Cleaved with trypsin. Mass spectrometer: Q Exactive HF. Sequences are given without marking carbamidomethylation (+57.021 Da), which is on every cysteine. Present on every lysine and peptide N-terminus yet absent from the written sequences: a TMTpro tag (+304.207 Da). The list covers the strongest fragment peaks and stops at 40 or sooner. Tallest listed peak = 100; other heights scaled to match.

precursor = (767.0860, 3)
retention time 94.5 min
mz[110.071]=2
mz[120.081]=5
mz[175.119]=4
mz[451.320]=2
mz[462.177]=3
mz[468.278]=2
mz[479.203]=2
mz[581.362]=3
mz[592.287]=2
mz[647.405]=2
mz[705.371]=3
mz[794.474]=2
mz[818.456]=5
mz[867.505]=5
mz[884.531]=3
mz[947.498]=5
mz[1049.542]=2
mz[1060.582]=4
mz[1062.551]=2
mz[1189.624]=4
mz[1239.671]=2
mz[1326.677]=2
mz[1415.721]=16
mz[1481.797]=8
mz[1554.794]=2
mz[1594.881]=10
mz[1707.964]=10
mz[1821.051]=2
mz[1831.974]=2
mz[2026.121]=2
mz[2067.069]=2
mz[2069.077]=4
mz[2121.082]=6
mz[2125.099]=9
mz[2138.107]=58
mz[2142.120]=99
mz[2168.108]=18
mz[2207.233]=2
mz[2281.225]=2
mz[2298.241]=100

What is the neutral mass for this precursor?
First m/z − 1.00728, then × 3: 2298.236 Da.

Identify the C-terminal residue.
R = arginine.

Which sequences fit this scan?
  YLFRPEEIELLICGSR: 0.99

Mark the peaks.
120.08 (F immonium), 175.12 (y1), 462.18 (y4-17), 468.28 (b1), 479.20 (y4), 581.36 (b2), 592.29 (y5), 705.37 (y6), 818.46 (y7), 867.51 (b4-17), 884.53 (b4), 947.50 (y8), 1060.58 (y9), 1189.62 (y10), 1239.67 (b7), 1415.72 (y12), 1481.80 (b9), 1554.79 (y13-17), 1594.88 (b10), 1707.96 (b11), 1821.05 (b12), 1831.97 (y15)

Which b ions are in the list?
b1, b2, b4, b7, b9, b10, b11 and b12.

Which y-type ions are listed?
y1, y4, y5, y6, y7, y8, y9, y10, y12 and y15.

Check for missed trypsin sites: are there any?
It has none.